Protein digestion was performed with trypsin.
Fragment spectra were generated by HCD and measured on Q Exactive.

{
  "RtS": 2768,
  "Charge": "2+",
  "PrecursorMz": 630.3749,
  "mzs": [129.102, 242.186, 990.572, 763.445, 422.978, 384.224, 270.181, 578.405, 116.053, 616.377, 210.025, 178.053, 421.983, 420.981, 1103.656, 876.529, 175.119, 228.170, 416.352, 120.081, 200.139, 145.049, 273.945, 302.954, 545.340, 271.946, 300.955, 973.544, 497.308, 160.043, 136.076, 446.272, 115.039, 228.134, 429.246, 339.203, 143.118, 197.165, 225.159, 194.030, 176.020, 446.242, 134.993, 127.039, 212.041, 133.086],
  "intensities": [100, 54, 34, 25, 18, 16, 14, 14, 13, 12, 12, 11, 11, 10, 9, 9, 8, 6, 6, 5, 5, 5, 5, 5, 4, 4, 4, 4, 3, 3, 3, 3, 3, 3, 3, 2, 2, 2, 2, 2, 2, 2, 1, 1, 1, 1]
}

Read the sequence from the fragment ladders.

Precursor at m/z 630.3749 and 2+, hence neutral mass 1258.735 Da.

Take water plus a proton (19.018) as the start and read the y series from the C-terminus:
y1 175.119: +156.101 = R
y(n) 446.272: +271.153 = residues left unassigned
y(n) 545.340: +99.068 = V
y(n) 616.377: +71.037 = A
y(n) 763.445: +147.068 = F
y(n) 876.529: +113.084 = L/I
y(n) 990.572: +114.043 = N
y(n) 1103.656: +113.084 = L/I
Final y -> MH+: 156.09 = V with the terminal +57.02

b series from the N-terminal end, starting value H+ (1.007):
b2 270.181: +269.174 = a gap (could be L/I + R, in either order)
b3 384.224: +114.043 = N
b4 497.308: +113.084 = L/I

So far the sequence reads (cam)-VLNLFAV<gap 271.153>R, with masses in place of the unread parts. Any L could be I.

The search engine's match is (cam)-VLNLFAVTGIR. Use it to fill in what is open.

271.153 = TGI (calculated 271.153)
Calculated mass 1258.740 Da; observed 1258.735 Da.

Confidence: 85%
Matched peaks: F immonium = 120.08, a1 = 129.10, y1 = 175.12, internal-LN-CO = 200.14, internal-LN = 228.13, a2 = 242.19, b2 = 270.18, b3 = 384.22, y4-NH3 = 429.25, internal-NLFA = 446.24, y4 = 446.27, b4 = 497.31, y5 = 545.34, y6 = 616.38, y7 = 763.45, y8 = 876.53, y9-NH3 = 973.54, y9 = 990.57, y10 = 1103.66